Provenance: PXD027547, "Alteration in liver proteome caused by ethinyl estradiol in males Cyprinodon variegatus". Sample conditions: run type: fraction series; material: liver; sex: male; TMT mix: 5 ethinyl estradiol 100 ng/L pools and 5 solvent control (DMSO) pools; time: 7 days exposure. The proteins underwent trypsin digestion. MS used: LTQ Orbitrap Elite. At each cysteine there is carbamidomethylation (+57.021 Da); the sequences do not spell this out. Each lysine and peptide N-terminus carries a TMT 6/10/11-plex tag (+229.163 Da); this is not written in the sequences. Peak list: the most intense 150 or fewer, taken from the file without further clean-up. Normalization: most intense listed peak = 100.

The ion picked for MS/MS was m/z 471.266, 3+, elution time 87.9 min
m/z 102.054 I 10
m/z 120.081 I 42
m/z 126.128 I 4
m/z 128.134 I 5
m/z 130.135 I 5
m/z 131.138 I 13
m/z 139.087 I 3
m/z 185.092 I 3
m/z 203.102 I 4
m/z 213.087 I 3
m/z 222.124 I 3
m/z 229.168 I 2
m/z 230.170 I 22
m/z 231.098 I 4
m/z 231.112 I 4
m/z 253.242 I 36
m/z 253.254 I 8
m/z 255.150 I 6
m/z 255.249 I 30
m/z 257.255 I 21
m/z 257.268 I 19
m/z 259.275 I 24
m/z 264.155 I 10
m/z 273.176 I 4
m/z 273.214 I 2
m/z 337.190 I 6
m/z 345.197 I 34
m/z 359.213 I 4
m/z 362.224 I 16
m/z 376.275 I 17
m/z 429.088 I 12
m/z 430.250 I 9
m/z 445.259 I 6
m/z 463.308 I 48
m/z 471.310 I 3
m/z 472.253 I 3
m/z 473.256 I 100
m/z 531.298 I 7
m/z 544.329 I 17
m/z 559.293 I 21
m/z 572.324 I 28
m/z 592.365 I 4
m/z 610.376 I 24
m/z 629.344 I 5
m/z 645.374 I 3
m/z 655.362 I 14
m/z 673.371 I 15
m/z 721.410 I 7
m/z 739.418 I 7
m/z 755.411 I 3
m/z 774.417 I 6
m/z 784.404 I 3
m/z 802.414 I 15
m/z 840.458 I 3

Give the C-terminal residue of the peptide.
Lysine, K.

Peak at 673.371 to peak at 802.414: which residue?
Gap: 129.043 | Match: glutamate (E) | Residue mass: 129.043

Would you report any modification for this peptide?
No modification to report.

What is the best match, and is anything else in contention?
DQVTEFSK, 99%

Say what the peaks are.
473.256: b2, 463.308: y2, 120.081: F immonium, 345.197: b1, 572.324: b3, 610.376: y3, 230.170: cleaved tag, 544.329: a3, 376.275: y1, 802.414: b5, 673.371: b4, 655.362: b4-H2O, 131.138: tag reporter, 102.054: E immonium, 739.418: y4, 721.410: y4-H2O, 445.259: a2, 774.417: a5, 128.134: tag reporter, 130.135: tag reporter, 592.365: y3-H2O, 126.128: tag reporter, 203.102: int(TE-CO), 231.098: int(TE), 840.458: y5, 784.404: b5-H2O, 645.374: a4, 213.087: int(TE-H2O)

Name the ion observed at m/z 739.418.
m/z 739.418 is y4: the last 4 residues (EFSK), charge 1+.

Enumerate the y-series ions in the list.
y1, y2, y3, y4 and y5.